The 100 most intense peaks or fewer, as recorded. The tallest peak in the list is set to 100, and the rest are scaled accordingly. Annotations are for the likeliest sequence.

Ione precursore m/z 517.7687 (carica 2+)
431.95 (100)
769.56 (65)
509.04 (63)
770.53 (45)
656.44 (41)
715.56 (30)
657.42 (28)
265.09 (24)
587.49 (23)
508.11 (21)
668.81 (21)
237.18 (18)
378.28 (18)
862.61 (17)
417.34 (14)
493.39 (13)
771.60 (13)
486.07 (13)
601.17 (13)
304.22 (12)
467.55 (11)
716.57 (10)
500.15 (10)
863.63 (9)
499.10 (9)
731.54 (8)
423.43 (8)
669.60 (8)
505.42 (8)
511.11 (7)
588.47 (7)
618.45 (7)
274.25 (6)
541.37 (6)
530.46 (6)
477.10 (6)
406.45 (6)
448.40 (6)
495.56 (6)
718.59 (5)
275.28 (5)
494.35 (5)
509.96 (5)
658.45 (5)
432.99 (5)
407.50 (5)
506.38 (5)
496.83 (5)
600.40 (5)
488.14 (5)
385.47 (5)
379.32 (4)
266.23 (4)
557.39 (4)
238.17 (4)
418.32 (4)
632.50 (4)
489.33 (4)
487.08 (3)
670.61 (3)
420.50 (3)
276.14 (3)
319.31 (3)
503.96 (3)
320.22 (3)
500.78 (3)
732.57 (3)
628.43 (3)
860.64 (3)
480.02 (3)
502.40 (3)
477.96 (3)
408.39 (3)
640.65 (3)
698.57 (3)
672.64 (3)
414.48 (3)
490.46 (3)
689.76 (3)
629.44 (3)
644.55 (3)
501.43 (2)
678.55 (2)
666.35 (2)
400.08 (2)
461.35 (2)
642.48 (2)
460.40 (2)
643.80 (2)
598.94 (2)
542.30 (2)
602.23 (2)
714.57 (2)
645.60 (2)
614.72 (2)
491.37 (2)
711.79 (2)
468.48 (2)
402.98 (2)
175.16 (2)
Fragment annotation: 175.16 (y1 +R), 304.22 (y2 +E), 417.34 (y3 +I), 530.46 (y4 +L), 587.49 (y5 +G), 715.56 (y6 +Q), 862.61 (y7 +M(ox)), 431.95 (y7++), 467.55 (y8++ +A), 448.40 (b4), 505.42 (b5 +G), 618.45 (b6 +L), 731.54 (b7 +I), 860.64 (b8 +E), 600.40 (b6-H2O), 509.04 (precursor-H2O++), 418.32 (y3 iso1), 588.47 (y5 iso1), 716.57 (y6 iso1), 732.57 (b7 iso1), 863.63 (y7 iso1)
What it could be:
  TAM(ox)QGLIER (confidence 99%)
Mods: oxidation on M3
Elemental formula: C42H75N13O15S
Calculated monoisotopic mass: 1033.5226 Da
Bond coverage: 8 of 8
Neutral mass: 1033.523 Da
Stretches of unproven order: none

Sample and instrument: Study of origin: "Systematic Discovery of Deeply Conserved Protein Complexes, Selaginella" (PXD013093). The sample was sourced from Selaginella moellendorffii. Sample conditions: run type: fraction series; material: green tissue; extract: native protein extract, size exclusion chromatography; fraction: SEC fraction 26. The peptides come from proteins digested with trypsin. Data were collected on Orbitrap Fusion Lumos. Fragment masses are of low resolution, good to about 0.5 m/z.